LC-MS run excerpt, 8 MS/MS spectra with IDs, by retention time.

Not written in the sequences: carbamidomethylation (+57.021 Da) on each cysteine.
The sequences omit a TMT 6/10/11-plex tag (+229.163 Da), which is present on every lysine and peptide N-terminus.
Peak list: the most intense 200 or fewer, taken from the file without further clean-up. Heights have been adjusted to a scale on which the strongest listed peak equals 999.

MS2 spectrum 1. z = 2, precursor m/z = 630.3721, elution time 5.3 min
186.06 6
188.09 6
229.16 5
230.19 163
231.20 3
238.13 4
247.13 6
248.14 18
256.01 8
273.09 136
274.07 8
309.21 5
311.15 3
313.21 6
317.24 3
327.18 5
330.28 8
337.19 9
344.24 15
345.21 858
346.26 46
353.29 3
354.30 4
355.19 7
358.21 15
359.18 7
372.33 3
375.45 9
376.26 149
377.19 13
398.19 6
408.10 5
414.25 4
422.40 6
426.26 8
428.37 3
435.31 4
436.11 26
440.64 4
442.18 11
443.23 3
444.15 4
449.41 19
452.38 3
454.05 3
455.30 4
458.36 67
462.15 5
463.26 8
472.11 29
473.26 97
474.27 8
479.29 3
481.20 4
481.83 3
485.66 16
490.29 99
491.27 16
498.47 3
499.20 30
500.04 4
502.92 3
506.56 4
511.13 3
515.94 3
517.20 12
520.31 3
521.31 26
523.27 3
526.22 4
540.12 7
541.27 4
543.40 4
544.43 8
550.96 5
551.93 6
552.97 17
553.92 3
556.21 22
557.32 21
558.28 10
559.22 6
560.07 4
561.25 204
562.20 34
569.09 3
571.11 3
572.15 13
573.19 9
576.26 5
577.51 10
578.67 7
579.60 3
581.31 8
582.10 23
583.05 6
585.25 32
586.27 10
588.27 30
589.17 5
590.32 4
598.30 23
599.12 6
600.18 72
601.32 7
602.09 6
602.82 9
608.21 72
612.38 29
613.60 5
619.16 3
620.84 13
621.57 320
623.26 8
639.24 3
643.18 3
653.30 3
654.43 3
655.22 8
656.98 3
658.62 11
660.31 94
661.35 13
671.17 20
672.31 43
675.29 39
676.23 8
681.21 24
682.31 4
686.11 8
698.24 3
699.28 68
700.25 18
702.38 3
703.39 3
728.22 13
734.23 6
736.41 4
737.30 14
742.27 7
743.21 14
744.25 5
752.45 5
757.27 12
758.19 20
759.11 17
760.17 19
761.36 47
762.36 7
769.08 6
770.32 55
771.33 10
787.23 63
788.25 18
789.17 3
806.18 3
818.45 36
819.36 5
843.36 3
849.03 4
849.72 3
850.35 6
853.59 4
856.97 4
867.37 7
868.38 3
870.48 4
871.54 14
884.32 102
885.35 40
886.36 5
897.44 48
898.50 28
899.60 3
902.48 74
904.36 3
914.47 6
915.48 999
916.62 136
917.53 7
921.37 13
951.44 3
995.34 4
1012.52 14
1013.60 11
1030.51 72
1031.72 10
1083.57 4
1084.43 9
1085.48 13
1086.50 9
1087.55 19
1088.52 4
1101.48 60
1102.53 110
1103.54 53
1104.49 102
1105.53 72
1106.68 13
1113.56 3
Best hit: DPGTVANK (prob. 99%)
Formula: C49[13C]8H96N12[15N]2O17
Share of listed intensity explained: 61%
Species: Homo sapiens
Annotation: [(345.21, "b1"), (376.26, "y1"), (377.19, "y1 13C"), (458.36, "y7(2+)"), (473.26, "y2-NH3"), (474.27, "y2-NH3 13C"), (490.29, "y2"), (491.27, "y2 13C"), (499.20, "b3"), (500.04, "b3 13C"), (561.25, "y3"), (562.20, "y3 13C"), (600.18, "b4"), (601.32, "b4 13C"), (621.57, "precursor-H2O(2+)"), (660.31, "y4"), (661.35, "y4 13C"), (681.21, "b5-H2O"), (682.31, "b5-H2O 13C"), (699.28, "b5"), (700.25, "b5 13C"), (761.36, "y5"), (762.36, "y5 13C"), (770.32, "b6"), (771.33, "b6 13C"), (818.45, "y6"), (819.36, "y6 13C"), (884.32, "b7"), (885.35, "b7 13C"), (897.44, "y7-H2O"), (915.48, "y7"), (916.62, "y7 13C")]

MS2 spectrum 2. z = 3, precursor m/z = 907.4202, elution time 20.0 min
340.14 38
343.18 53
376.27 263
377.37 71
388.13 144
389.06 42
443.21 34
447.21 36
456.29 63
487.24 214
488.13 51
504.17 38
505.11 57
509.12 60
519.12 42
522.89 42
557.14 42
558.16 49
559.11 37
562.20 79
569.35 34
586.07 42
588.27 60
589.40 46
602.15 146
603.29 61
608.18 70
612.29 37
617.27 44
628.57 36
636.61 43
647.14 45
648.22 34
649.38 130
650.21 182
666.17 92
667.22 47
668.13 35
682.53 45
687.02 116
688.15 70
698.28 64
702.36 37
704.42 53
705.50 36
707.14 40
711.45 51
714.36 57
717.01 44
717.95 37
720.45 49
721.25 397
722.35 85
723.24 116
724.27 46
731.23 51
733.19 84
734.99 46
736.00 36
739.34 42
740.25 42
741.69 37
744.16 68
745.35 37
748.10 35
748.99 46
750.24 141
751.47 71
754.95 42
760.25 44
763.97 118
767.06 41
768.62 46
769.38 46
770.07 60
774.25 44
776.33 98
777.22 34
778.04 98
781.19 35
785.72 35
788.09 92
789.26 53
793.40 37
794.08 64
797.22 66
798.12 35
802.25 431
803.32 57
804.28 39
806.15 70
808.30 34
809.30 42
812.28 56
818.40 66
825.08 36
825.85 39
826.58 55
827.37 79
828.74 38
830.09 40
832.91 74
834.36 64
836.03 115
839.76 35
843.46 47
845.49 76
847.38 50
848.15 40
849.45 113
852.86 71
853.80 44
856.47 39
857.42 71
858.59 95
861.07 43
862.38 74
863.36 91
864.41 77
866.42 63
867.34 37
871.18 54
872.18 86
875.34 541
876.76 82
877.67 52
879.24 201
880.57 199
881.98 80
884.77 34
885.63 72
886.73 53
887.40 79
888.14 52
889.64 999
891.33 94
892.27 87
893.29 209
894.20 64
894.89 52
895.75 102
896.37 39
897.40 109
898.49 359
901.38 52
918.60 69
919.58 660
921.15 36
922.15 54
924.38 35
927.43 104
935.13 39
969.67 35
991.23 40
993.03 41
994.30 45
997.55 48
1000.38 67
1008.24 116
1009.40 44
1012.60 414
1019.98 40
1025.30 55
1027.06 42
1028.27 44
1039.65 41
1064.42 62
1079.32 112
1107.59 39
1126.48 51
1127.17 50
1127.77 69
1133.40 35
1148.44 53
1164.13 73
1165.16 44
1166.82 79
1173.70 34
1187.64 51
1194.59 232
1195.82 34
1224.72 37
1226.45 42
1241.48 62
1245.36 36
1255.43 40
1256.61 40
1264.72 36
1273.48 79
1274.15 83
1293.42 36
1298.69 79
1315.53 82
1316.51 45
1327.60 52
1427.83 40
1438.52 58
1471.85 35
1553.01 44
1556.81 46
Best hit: MSAMAPTPPQGEVDADCMDVNVR (prob. 99%)
Formula: C108[13C]4H183N30[15N]O39S4
Share of listed intensity explained: 18%
Species: Homo sapiens
Annotation: [(388.13, "y3"), (389.06, "y3 13C"), (487.24, "y4"), (488.13, "y4 13C"), (519.12, "b3"), (602.15, "y5"), (603.29, "y5 13C"), (650.21, "b4"), (721.25, "b5"), (722.35, "b5 13C"), (733.19, "y6"), (763.97, "b13(2+)"), (818.40, "b6"), (875.34, "y7-H2O"), (891.33, "a7"), (893.29, "y7"), (894.20, "y7 13C"), (1008.24, "y8"), (1009.40, "y8 13C"), (1079.32, "y9"), (1241.48, "b10"), (1293.42, "y11")]

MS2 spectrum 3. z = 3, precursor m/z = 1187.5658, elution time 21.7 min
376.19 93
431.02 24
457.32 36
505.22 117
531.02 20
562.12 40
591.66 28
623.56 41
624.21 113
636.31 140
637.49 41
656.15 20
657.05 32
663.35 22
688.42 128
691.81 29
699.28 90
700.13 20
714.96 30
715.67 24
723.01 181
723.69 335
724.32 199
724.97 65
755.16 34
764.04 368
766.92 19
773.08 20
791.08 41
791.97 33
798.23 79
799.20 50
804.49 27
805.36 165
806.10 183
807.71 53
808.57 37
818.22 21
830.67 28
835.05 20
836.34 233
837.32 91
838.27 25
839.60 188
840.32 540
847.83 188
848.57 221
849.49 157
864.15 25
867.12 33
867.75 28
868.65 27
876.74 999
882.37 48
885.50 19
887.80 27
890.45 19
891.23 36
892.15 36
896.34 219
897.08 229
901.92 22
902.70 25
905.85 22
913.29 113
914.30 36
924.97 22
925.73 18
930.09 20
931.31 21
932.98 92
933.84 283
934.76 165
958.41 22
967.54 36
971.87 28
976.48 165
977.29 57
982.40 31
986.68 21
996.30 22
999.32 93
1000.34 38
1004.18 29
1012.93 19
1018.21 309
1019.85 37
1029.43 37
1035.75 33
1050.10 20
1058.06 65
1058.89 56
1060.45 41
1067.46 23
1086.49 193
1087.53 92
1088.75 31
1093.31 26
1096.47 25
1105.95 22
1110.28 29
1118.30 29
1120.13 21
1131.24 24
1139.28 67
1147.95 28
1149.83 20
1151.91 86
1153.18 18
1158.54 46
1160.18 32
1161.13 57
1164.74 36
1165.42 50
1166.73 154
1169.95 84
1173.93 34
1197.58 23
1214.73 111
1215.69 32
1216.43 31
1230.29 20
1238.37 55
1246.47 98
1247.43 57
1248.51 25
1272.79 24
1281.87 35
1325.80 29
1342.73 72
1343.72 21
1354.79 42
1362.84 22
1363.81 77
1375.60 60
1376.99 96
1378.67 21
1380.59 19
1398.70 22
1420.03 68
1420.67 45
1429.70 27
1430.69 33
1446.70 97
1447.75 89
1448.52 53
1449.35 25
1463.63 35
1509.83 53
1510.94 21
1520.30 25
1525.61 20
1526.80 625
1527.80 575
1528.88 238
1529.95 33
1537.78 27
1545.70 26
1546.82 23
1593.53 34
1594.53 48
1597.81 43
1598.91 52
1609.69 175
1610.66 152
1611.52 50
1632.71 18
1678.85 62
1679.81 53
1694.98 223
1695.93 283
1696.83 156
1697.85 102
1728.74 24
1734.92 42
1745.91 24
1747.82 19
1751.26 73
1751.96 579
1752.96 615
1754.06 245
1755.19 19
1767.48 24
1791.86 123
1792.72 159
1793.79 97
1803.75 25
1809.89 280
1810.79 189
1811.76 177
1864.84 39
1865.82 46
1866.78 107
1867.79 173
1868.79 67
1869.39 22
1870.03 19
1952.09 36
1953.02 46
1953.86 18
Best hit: NSMHVDM[+15.9949]ADEAYSIGPAPSQQSYLSMEK (prob. 98%)
Formula: C146[13C]8H240N36[15N]2O52S3
Share of listed intensity explained: 49%
Species: Homo sapiens
Annotation: [(376.19, "y1"), (505.22, "y2"), (624.21, "b9(2+)"), (636.31, "y3"), (637.49, "y3 13C"), (688.42, "b10(2+)"), (699.28, "b4"), (700.13, "b4 13C"), (723.69, "y4 or b11(2+)"), (764.04, "y11(2+)"), (805.36, "b12(2+)"), (836.34, "y5"), (837.32, "y5 13C"), (876.74, "y14(2+)"), (896.34, "b6-NH3 or b14-H2O(2+)"), (932.98, "y15(2+)"), (976.48, "y16(2+)"), (1018.21, "b17(2+)"), (1060.45, "b7"), (1086.49, "y7"), (1087.53, "y7 13C"), (1214.73, "y8"), (1246.47, "b9"), (1247.43, "b9 13C"), (1342.73, "y9"), (1343.72, "y9 13C"), (1375.60, "b10"), (1446.70, "b11"), (1447.75, "b11 13C"), (1526.80, "y11"), (1527.80, "y11 13C"), (1597.81, "y12"), (1598.91, "y12 13C"), (1609.69, "b12 or y27(2+)"), (1694.98, "y13"), (1695.93, "y13 13C"), (1751.96, "y14"), (1752.96, "y14 13C"), (1791.86, "b14-H2O"), (1809.89, "b14"), (1810.79, "b14 13C"), (1866.78, "b15"), (1952.09, "y16"), (1953.02, "y16 13C")]

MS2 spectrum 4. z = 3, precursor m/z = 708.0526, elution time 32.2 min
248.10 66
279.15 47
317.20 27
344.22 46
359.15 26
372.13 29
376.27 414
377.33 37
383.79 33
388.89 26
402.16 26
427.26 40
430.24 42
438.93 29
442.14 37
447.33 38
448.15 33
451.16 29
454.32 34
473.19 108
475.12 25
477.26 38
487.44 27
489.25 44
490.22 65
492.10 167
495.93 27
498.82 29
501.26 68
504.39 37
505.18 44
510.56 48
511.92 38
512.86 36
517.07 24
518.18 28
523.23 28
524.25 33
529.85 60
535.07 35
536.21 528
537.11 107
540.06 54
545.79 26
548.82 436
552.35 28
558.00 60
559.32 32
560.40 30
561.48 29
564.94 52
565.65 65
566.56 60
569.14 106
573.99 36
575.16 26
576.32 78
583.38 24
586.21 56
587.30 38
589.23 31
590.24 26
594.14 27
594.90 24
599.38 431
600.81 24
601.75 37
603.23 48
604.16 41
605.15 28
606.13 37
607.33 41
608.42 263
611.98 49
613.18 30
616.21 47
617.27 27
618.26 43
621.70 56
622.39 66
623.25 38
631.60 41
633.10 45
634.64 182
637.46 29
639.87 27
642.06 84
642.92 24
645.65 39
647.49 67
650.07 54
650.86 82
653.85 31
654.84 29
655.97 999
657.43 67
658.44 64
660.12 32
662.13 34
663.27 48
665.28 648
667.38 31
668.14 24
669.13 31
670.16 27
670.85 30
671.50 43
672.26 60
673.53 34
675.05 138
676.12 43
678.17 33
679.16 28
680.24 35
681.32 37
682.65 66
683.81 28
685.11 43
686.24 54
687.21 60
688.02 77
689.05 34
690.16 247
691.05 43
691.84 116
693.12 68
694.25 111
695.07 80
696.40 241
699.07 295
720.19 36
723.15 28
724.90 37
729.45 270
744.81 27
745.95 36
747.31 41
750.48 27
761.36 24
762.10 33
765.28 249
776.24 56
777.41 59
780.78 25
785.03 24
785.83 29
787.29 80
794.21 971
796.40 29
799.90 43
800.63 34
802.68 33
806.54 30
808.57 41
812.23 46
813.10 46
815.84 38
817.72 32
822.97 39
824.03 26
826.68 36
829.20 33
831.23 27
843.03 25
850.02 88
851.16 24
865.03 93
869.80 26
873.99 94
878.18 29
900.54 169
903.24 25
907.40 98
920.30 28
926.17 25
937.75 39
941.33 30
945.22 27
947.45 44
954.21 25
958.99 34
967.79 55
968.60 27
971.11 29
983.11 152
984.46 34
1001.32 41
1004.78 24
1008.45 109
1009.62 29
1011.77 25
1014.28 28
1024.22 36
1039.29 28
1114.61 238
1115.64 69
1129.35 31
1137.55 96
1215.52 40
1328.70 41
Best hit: SQNDLLTITLEECK (prob. 99%)
Formula: C85[13C]8H158N20[15N]2O31S
Share of listed intensity explained: 42%
Species: Homo sapiens
Annotation: [(317.20, "b1"), (376.27, "y1"), (377.33, "y1 13C"), (536.21, "y2"), (537.11, "y2 13C"), (548.82, "b8-H2O(2+)"), (559.32, "b3"), (599.38, "b9-H2O(2+)"), (608.42, "b9(2+)"), (655.97, "b10-H2O(2+)"), (665.28, "y3"), (729.45, "b11(2+)"), (787.29, "b5"), (794.21, "y4 or b12(2+)"), (865.03, "b13-H2O(2+)"), (873.99, "b13(2+)"), (900.54, "b6"), (907.40, "y5"), (1008.45, "y6"), (1009.62, "y6 13C"), (1114.61, "b8"), (1115.64, "b8 13C"), (1328.70, "b10")]

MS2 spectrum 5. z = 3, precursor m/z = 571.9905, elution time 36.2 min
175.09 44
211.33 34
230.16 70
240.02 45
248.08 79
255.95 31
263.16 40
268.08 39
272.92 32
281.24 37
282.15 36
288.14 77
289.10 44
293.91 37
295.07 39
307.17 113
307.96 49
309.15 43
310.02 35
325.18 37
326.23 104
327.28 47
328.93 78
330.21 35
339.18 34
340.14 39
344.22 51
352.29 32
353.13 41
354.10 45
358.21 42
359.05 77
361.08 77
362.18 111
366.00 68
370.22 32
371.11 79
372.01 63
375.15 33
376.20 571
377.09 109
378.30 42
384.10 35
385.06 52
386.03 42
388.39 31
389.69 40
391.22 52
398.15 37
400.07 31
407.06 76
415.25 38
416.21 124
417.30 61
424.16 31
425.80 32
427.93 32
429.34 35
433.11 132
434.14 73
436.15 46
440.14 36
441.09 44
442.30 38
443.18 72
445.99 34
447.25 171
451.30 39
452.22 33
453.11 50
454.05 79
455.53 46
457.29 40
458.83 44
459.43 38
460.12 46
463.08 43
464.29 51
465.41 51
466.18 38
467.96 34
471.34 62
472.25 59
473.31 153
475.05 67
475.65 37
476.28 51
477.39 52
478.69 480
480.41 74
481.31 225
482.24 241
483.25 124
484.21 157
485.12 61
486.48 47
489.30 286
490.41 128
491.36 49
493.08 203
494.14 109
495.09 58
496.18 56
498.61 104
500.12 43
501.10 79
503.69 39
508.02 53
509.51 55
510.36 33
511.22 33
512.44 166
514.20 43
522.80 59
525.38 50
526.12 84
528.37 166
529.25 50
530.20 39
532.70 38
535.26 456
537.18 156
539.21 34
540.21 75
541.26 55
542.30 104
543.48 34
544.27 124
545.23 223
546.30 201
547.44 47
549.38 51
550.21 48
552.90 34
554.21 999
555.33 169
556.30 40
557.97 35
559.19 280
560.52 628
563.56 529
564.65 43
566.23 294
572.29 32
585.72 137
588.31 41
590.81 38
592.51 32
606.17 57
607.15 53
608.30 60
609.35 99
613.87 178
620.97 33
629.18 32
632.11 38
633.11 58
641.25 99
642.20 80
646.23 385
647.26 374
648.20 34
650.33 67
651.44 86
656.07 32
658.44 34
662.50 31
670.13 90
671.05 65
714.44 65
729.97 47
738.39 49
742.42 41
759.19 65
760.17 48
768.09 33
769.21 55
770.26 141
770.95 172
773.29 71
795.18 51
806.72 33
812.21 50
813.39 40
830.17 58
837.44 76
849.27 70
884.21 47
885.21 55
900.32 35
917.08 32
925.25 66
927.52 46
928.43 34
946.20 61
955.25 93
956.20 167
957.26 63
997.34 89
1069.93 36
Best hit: SLEPIDALTEQLR (prob. 90%)
Formula: C72[13C]4H129N18[15N]O25
Share of listed intensity explained: 16%
Species: Homo sapiens
Annotation: [(288.14, "y2"), (416.21, "y3"), (473.31, "y8(2+)"), (478.69, "b7(2+)"), (535.26, "b8(2+)"), (545.23, "y4"), (559.19, "b3"), (566.23, "precursor-H2O(3+)"), (585.72, "b9(2+)"), (646.23, "y5"), (770.26, "b12(2+)"), (955.25, "b7")]

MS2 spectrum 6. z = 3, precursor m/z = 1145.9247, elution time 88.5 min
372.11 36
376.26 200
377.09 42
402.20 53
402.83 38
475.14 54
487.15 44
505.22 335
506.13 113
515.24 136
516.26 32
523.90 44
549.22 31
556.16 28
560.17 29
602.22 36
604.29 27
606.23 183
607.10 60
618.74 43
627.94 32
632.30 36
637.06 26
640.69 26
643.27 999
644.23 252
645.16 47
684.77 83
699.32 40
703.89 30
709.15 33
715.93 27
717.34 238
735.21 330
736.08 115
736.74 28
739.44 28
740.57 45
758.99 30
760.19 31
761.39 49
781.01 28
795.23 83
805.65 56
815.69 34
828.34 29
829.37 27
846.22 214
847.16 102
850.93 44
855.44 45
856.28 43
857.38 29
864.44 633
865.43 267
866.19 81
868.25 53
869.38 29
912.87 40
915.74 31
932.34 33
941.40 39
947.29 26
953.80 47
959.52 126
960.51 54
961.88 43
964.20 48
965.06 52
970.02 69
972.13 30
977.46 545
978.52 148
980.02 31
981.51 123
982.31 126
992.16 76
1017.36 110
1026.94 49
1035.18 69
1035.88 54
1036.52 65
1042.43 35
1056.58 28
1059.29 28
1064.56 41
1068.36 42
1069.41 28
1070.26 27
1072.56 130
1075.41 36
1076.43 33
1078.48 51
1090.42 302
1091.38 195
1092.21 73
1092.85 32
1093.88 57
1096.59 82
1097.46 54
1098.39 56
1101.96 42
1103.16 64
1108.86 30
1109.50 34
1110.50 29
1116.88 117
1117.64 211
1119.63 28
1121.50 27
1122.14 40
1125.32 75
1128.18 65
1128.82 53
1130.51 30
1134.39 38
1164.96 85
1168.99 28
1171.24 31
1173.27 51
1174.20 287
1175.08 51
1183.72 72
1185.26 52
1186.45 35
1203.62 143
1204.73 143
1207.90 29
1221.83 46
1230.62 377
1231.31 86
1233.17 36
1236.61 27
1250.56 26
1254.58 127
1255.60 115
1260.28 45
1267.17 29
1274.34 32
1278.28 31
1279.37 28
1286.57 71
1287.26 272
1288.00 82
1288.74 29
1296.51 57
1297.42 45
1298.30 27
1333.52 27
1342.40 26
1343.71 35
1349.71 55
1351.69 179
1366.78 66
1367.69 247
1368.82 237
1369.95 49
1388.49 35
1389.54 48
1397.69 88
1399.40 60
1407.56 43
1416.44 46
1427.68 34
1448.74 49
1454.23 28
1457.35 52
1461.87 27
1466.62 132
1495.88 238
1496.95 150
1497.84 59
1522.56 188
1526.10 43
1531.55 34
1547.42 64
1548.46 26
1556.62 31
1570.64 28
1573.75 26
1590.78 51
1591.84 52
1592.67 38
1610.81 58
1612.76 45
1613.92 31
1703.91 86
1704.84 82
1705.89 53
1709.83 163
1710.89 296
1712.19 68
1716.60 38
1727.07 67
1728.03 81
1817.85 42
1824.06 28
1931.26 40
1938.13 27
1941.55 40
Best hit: GDLQPQLDSALQDVNDMYLLLEETEK (prob. 99%)
Formula: C144[13C]8H245N33[15N]2O52S
Share of listed intensity explained: 47%
Species: Homo sapiens
Annotation: [(376.26, "y1"), (377.09, "y1 13C"), (402.20, "b2"), (505.22, "y2"), (506.13, "y2 13C"), (515.24, "b3"), (516.26, "b3 13C"), (606.23, "y3"), (607.10, "y3 13C"), (643.27, "b4"), (644.23, "b4 13C"), (717.34, "y4-H2O"), (735.21, "y4"), (736.08, "y4 13C"), (846.22, "y5-H2O or b14-H2O(2+)"), (864.44, "y5"), (865.43, "y5 13C"), (959.52, "y6-H2O"), (977.46, "y6"), (978.52, "y6 13C"), (981.51, "b7"), (1072.56, "y7-H2O"), (1090.42, "y7"), (1091.38, "y7 13C"), (1096.59, "b8"), (1097.46, "b8 13C"), (1116.88, "b18(2+)"), (1203.62, "y8"), (1254.58, "b10"), (1255.60, "b10 13C"), (1366.78, "y9"), (1367.69, "b11"), (1368.82, "b11 13C"), (1397.69, "y22(2+)"), (1466.62, "b24(2+)"), (1495.88, "b12"), (1496.95, "b12 13C"), (1610.81, "b13"), (1612.76, "y11"), (1613.92, "y11 13C"), (1709.83, "b14")]

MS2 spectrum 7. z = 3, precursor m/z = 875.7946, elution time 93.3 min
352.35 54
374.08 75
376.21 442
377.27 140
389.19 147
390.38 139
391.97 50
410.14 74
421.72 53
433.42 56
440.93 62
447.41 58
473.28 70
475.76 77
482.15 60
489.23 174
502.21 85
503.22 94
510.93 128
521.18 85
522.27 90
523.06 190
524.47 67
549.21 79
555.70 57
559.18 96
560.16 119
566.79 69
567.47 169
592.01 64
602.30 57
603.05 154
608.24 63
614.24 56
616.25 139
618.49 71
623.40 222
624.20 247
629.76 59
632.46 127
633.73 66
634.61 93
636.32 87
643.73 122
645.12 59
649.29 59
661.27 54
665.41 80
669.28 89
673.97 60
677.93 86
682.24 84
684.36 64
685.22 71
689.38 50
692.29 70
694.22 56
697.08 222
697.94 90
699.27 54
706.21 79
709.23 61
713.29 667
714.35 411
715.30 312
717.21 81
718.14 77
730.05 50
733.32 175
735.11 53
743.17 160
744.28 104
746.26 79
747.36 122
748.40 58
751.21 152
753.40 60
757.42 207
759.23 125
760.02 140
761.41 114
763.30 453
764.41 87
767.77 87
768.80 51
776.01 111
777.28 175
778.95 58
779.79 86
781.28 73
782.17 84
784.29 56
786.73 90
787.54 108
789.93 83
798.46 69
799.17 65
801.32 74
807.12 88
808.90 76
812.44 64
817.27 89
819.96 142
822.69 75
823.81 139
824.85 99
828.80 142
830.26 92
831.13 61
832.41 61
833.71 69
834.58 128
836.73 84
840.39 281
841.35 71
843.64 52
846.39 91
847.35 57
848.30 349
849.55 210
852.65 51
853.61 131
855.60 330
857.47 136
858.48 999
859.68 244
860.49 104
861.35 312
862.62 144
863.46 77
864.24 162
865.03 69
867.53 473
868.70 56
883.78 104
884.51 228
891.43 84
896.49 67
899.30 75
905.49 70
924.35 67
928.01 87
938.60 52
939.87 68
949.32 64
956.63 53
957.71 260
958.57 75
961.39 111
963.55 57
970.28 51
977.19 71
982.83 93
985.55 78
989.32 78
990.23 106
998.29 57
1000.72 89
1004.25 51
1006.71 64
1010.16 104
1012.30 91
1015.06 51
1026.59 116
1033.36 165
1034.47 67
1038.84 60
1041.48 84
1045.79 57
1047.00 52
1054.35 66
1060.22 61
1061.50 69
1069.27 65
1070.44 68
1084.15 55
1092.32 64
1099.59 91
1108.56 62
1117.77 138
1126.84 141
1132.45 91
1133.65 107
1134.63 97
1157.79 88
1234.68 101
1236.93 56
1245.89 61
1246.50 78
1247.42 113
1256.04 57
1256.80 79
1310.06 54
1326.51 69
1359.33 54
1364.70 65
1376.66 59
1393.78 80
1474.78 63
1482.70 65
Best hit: EADVLFEVLFDEEFPGGLTIR (prob. 90%)
Formula: C119[13C]4H186N25[15N]O37
Share of listed intensity explained: 10%
Species: Homo sapiens
Annotation: [(389.19, "y3"), (502.21, "y4"), (559.18, "y5"), (616.25, "y6"), (697.08, "b10(2+)"), (713.29, "y7"), (747.36, "y13(2+)"), (757.42, "b5"), (861.35, "y15(2+)"), (1033.36, "b7"), (1034.47, "b7 13C"), (1132.45, "b8")]

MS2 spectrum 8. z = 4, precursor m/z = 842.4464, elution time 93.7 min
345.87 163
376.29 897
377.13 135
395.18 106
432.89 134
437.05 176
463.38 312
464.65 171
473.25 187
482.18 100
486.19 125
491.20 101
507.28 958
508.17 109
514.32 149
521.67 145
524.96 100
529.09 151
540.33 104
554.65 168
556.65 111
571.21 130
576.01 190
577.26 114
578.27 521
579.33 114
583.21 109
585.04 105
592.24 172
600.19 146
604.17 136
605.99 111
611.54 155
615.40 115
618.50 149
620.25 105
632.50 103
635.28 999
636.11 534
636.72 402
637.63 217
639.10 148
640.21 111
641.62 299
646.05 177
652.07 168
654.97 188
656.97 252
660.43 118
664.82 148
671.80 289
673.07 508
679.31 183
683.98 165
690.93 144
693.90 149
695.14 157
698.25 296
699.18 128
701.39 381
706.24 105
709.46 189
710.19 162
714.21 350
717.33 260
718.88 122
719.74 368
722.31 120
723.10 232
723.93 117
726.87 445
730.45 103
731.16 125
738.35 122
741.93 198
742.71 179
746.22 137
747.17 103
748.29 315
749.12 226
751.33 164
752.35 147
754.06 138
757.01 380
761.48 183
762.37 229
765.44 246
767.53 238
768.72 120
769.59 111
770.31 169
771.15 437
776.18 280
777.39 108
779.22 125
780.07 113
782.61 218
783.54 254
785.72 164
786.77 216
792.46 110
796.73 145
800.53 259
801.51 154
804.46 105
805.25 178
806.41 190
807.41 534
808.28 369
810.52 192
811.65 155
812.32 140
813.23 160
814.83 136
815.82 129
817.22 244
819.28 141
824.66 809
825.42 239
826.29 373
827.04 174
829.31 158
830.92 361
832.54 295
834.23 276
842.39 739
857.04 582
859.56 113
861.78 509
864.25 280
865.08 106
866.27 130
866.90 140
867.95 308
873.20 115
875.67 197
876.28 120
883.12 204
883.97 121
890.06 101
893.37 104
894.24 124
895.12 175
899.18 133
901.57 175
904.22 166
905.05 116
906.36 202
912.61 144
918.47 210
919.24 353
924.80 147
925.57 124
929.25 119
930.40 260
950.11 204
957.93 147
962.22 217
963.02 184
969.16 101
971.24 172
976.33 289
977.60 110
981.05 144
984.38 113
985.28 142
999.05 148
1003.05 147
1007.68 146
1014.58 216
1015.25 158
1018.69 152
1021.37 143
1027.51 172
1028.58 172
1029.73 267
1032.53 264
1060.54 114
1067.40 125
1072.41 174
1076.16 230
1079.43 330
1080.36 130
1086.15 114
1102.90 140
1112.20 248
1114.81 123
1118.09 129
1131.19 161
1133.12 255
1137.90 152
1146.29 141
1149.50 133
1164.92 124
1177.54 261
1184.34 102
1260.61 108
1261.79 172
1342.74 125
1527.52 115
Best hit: DPPVILYDEATSSLDSITEETILGAMK (prob. 99%)
Formula: C143[13C]8H246N30[15N]2O51S
Share of listed intensity explained: 16%
Species: Homo sapiens
Annotation: [(376.29, "y1"), (377.13, "y1 13C"), (507.28, "y2"), (508.17, "y2 13C"), (578.27, "y3"), (579.33, "y3 13C"), (635.28, "y4"), (636.11, "y4 13C"), (748.29, "y5"), (751.33, "b5"), (857.04, "b14-H2O(2+)"), (861.78, "y6"), (875.67, "y14(2+)"), (919.24, "y15(2+)"), (1027.51, "b7"), (1342.74, "b10")]

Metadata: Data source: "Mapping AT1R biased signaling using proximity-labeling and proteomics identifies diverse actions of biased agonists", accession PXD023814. The sample is from Homo sapiens. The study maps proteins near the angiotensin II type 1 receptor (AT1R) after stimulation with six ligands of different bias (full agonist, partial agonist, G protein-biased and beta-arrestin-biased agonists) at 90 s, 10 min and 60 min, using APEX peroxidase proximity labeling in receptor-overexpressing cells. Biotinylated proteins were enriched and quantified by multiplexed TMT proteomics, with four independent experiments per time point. Doxycycline-induced AT1R-APEX cells, biotin-phenol/H2O2 labeling, TCA precipitation, streptavidin enrichment, LysC/trypsin on-bead digestion, SL-TMT labeling and pooling, Sep-Pak C18; Orbitrap Fusion / Fusion Lumos LC-MS/MS. The digesting enzyme was trypsin. The fragments were produced by CID. Fragments were measured at unit resolution, so match them within 0.5 m/z.